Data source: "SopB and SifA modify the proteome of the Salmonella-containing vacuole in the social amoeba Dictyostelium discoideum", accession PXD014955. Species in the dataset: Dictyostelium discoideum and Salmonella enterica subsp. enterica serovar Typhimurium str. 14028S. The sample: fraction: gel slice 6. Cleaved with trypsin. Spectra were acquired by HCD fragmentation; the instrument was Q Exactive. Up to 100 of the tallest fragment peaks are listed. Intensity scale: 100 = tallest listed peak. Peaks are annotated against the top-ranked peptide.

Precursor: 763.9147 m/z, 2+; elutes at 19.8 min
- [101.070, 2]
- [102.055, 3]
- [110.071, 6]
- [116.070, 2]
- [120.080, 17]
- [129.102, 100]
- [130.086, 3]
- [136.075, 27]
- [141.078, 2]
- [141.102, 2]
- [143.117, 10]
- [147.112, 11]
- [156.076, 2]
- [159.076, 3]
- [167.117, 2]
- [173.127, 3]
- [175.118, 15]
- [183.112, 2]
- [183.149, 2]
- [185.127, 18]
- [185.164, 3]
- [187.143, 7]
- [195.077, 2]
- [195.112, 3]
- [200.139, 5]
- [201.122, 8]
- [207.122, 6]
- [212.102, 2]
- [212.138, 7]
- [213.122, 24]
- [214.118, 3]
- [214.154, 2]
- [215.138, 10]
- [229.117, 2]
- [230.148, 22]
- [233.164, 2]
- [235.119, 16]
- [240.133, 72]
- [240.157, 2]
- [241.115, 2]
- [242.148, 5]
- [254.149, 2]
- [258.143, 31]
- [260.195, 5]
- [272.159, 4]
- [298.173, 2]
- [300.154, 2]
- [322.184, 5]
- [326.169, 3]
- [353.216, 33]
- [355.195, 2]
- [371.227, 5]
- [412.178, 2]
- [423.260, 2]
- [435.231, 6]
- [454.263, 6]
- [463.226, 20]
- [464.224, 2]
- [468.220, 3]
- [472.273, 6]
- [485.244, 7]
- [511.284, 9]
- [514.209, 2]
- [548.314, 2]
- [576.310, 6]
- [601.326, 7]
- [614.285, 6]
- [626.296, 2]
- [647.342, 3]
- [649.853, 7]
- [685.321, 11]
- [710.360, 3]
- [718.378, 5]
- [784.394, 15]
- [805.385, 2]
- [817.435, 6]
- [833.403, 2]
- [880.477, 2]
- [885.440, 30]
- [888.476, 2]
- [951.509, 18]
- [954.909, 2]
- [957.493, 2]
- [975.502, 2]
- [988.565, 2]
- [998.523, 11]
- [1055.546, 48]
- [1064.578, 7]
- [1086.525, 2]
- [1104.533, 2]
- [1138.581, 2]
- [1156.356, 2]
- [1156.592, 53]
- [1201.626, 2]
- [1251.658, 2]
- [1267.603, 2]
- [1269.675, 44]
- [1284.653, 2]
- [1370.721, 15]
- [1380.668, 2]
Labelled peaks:
175.118	y1 +R
322.184	y2 +F
485.244	y3 +Y
614.285	y4 +E
685.321	y5 +A
784.394	y6 +V
885.440	y7 +T
998.523	y8 +L
1055.546	y9 +G
1156.592	y10 +T
1269.675	y11 +L
1370.721	y12 +T
258.143	b2 +[Carbamidomethyl]-VT
371.227	b3 +L
472.273	b4 +T
468.220	y3-NH3
1138.581	y10-H2O
1251.658	y11-H2O
240.133	b2-H2O
353.216	b3-H2O
454.263	b4-H2O
511.284	b5-H2O
129.102	a1
230.148	a2
159.076	int(TG)
173.127	int(TV-CO)
183.112	int(TV-H2O)
187.143	int(TL-CO)
201.122	int(TV)
215.138	int(TL)
254.149	int(LTG-H2O)
272.159	int(LTG)
300.154	int(VAE)
102.055	imm E
120.080	imm F
136.075	imm Y
Best candidate: [Carbamidomethyl]-VTLTGLTVAEYFR (0.80)
Observed mass: 1525.815 Da